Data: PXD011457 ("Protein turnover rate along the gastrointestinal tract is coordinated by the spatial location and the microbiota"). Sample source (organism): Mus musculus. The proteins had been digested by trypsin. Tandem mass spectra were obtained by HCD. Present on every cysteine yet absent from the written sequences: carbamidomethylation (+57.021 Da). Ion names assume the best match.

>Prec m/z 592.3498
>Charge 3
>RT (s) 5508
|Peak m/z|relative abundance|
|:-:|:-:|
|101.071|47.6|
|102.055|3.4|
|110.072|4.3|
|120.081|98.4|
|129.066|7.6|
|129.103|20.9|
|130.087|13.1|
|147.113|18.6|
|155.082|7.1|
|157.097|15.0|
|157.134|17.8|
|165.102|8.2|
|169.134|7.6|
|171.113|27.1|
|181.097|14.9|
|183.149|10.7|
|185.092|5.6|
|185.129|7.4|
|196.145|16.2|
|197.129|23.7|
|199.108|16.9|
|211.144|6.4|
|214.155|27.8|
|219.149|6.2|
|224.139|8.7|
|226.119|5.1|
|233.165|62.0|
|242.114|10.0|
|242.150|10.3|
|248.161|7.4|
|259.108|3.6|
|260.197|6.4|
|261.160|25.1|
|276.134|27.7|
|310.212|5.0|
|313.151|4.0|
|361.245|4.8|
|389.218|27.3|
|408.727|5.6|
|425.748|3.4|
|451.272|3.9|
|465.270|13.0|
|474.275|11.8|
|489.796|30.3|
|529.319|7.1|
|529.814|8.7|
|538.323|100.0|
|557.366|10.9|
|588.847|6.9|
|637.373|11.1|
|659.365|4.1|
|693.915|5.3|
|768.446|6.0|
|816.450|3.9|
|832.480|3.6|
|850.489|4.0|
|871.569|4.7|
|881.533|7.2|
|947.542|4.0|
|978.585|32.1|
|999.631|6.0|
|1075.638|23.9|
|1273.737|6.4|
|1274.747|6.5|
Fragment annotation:
| m/z | ion |
|---|---|
| 147.11 | y1 +K |
| 260.20 | y2 +L |
| 768.45 | y6 |
| 881.53 | y7 +L |
| 978.59 | y8 +P |
| 489.80 | y8^2 |
| 1075.64 | y9 +P |
| 538.32 | y9^2 |
| 588.85 | y10^2 +T |
| 1273.74 | y11 +P |
| 637.37 | y11^2 |
| 693.92 | y12^2 +L |
| 261.16 | b2 +LF |
| 389.22 | b3 +Q |
| 129.10 | y1-H2O |
| 130.09 | y1-NH3 |
| 529.32 | y9-H2O^2 |
| 529.81 | y9-NH3^2 |
| 233.17 | a2 |
| 171.11 | int(PT-CO) |
| 181.10 | int(PT-H2O) |
| 183.15 | int(LP-CO) |
| 199.11 | int(PT) |
| 211.14 | int(LP) |
| 214.16 | int(QL-CO) |
| 242.15 | int(QL) |
| 276.13 | int(FQ) |
| 101.07 | immonium Q |
| 110.07 | immonium H |
| 120.08 | immonium F |
| 1274.75 | y11 isotope |
Hits:
#1 LFQLPTPPLSRHQLK (99%)
Elemental formula: C83H135N23O20
Calculated mass: 1774.0254 Da
Mass error: +1.2 ppm
Backbone bonds with an ion: 10 of 14
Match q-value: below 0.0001
Species: Mus musculus
Neutral mass: 1774.028 Da
Likely co-fragmented peptide: SPGASLLPVLTK (2+, m/z 591.86): b2 185.09, b3 242.11, y2 248.16, b4 313.15, y3 361.25, y5 557.37